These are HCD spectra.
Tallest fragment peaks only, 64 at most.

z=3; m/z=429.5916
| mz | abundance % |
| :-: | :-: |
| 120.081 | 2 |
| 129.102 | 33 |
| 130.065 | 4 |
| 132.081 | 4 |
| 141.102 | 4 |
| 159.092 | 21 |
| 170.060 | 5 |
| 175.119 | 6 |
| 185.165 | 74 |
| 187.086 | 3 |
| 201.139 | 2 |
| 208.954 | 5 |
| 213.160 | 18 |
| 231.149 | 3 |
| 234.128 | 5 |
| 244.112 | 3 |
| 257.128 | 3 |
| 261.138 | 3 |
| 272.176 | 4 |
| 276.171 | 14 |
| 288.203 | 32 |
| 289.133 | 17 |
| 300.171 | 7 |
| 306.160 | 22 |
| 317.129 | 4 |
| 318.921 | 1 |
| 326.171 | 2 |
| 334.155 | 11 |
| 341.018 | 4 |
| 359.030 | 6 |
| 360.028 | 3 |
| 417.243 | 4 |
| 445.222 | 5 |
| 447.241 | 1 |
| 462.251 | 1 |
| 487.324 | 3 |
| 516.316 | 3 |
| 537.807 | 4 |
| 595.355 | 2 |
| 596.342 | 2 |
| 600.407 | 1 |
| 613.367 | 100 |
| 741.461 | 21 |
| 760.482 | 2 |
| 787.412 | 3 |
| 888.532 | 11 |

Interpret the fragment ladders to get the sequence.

For precursor m/z 429.5916 and charge 3+: neutral mass 1285.753 Da.

Take water plus a proton (19.018) as the start and read the y series from the C-terminus:
y1 175.119: +156.101 = R
y2 288.203: +113.084 = L/I
y3 417.243: +129.040 = E
y4 516.316: +99.073 = V
y5 613.367: +97.051 = P
y6 741.461: +128.094 = K
y7 888.532: +147.071 = F
Final y -> MH+: 398.23 = residues left unassigned

The steps fix <398.23>FKPVELR, where a mass stands for residues that they leave open. Any L could be I.

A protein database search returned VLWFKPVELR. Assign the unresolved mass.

Gap 398.23 -> VLW (398.232)
The peptide's calculated mass is 1285.755 Da.

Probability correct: 99%
Matched peaks:
613.367 → y5
185.165 → a2
288.203 → y2
306.160 → internal-WF-CO
159.092 → immonium W
741.461 → y6
213.160 → b2
276.171 → internal-FK
334.155 → internal-WF
888.532 → y7
300.171 → internal-LW
175.119 → y1
537.807 → y8++
417.243 → y3
272.176 → internal-LW-CO
516.316 → y4
326.171 → internal-PVE
595.355 → y5-H2O
120.081 → immonium F
596.342 → y5-NH3
462.251 → internal-WFK
447.241 → internal-LWF